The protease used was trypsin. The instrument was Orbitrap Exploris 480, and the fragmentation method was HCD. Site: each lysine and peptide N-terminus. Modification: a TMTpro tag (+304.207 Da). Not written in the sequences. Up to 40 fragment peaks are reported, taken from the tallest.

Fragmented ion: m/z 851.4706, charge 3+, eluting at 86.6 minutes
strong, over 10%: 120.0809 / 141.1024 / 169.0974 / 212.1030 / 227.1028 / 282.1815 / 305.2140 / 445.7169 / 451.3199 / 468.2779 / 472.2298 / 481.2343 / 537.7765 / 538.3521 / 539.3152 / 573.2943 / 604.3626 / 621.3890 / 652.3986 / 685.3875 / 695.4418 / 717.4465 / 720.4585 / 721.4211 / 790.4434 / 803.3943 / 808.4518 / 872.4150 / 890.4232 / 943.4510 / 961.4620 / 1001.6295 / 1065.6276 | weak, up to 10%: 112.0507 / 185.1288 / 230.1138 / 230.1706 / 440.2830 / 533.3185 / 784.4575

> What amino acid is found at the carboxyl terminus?
Lysine, i.e. K.

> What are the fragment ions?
{"141.1024": "PA-CO internal", "169.0974": "PA internal", "185.1288": "AI internal", "212.1030": "AAS-H2O internal", "230.1138": "AAS internal", "282.1815": "ALP internal", "305.2140": "cleaved tag", "440.2830": "a1", "451.3199": "y1", "468.2779": "b1", "533.3185": "y7(2+)", "538.3521": "y2", "539.3152": "b2", "621.3890": "y3-CH4SO", "652.3986": "b3", "685.3875": "y3", "720.4585": "y4-CH4SO", "784.4575": "y4", "803.3943": "b4", "872.4150": "b5-H2O", "890.4232": "b5", "943.4510": "b6-H2O", "961.4620": "b6", "1001.6295": "y7-CH4SO", "1065.6276": "y7"}

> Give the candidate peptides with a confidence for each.
YAIC[Trioxidation]SALAASALPALVM[Oxidation]SK 90%

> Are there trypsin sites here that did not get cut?
No missed sites.

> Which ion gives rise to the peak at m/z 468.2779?
The identity of the m/z 468.2779 peak is b1: the first residue (Y), charge 1+.